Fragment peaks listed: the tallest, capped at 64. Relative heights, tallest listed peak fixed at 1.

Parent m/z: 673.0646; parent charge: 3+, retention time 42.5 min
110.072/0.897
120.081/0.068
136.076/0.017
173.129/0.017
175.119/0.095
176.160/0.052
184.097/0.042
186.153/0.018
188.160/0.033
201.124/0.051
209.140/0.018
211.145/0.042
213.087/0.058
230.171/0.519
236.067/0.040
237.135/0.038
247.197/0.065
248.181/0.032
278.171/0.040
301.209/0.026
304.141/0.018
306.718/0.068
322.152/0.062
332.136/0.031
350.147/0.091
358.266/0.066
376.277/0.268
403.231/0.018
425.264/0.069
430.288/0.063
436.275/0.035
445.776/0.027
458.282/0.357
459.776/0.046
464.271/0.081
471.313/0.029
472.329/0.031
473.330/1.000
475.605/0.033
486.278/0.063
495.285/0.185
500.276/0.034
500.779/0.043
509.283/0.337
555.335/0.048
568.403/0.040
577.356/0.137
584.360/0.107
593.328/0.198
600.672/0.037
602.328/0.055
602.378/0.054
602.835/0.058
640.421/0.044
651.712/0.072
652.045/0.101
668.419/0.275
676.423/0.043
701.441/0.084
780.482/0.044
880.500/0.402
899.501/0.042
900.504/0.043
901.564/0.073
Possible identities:
1. [+229.1629]-K[+100.0160]PLPDHVSIVEPK[+229.1629]: 0.90
PTMs: a TMT 6/10/11-plex tag on the N-terminus, succinylation on K1 and a TMT 6/10/11-plex tag on K13
Chemical formula: C87[13C]8H155N19[15N]2O26
Calculated mass: 2016.1661 Da
Precursor error: +2.9 ppm
Explained intensity: 74%
Bonds covered: 11 of 12
Observed mass: 2016.172 Da
Residues whose order the peaks leave open: P4-D5
Peaks accounted for: y2 = 473.330 | imm. H = 110.072 | tag ion = 230.171 | b5 = 880.500 | b1 = 458.282 | b6^2+ = 509.283 | b3 = 668.419 | y1 = 376.277 | b8-H2O^2+ = 593.328 | y3-H2O = 584.360 | int PDH = 350.147 | y4 = 701.441 | y6 = 901.564 | y1-H2O = 358.266 | a1 = 430.288 | int PD = 213.087 | b8^2+ isotope = 602.835 | b8^2+ = 602.328 | y3 = 602.378 | int SI = 201.124 | b2 = 555.335 | a3 = 640.421 | b6-H2O^2+ isotope = 500.779 | int PL = 211.145 | b2^2+ = 278.171 | int HV = 237.135 | b6-H2O^2+ = 500.276 | int HV-CO = 209.140 | int SI-CO = 173.129

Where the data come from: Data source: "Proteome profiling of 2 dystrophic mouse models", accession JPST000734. Species sampled: Mus musculus. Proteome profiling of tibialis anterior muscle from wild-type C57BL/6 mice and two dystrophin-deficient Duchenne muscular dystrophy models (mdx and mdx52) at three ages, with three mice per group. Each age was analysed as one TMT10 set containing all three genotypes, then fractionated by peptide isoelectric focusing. Sample details: strain: C57BL/6 background; material: tibialis anterior muscle; health: mixed: healthy and Duchenne muscular dystrophy models; time: 80 weeks of age; multiplexed genotypes: wild type, mdx, mdx52 (3 mice each); fraction: IEF fraction 61. Protein digestion was performed with trypsin. Note that the data were acquired on Q Exactive with HCD fragmentation.